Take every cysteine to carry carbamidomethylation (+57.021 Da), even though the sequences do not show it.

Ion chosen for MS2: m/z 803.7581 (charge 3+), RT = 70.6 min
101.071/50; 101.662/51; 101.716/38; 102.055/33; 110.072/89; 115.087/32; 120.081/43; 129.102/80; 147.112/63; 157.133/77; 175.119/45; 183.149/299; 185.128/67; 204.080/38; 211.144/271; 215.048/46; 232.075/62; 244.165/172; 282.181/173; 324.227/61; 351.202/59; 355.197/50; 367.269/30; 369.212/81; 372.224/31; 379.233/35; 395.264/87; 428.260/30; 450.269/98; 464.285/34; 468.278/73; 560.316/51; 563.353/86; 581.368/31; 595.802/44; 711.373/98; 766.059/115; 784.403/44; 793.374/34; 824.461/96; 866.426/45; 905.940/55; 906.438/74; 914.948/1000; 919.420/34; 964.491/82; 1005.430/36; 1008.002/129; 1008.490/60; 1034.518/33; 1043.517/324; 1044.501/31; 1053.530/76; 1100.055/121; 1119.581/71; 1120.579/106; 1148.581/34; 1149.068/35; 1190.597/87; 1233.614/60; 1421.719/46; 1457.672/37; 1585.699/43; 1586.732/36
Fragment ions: 101.071 imm(Q), 102.055 imm(E), 110.072 imm(H), 129.102 y1-18, 147.112 y1, 157.133 IA-28 internal, 183.149 a2, 185.128 IA internal, 211.144 b2, 244.165 y2, 282.181 PIA internal, 324.227 b3, 355.197 y3-17, 367.269 a4, 369.212 PIAS internal, 372.224 y3, 395.264 b4, 464.285 b5-18, 468.278 PIASV internal, 563.353 b6-18, 581.368 b6, 595.802 y12(2+), 766.059 y23(3+), 784.403 b16-18(2+), 824.461 y8, 866.426 y17(2+), 905.940 y18-18(2+), 906.438 y18-17(2+), 914.948 y18(2+), 964.491 y19(2+), 1008.002 y20(2+), 1034.518 y21-18(2+), 1043.517 y21(2+), 1053.530 y11, 1100.055 y22(2+), 1148.581 y23(2+), 1190.597 y12
Best match: IPIASVPGENIQHGGDGGPLQQPK
Conf.: high
Calculated monoisotopic mass: 2408.2448 Da
Error: +3.2 ppm
Backbone bonds with an ion: 13 of 23
Observed mass: 2408.252 Da
Residues whose order the peaks leave open: G8-Q12, G14-D16, G17-Q21

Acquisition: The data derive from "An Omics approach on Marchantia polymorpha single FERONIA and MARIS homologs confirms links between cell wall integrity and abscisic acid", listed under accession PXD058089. Sampled organism(s): Marchantia polymorpha. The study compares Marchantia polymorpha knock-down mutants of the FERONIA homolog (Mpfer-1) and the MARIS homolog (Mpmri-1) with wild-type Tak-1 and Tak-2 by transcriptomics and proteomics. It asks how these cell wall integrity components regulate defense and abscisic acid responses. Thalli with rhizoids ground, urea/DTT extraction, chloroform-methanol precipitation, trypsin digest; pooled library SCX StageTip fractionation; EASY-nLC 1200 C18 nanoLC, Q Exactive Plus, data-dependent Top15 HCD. The protein sample was treated with trypsin for digestion. The spectra come from Q Exactive Plus, and fragmentation was by HCD.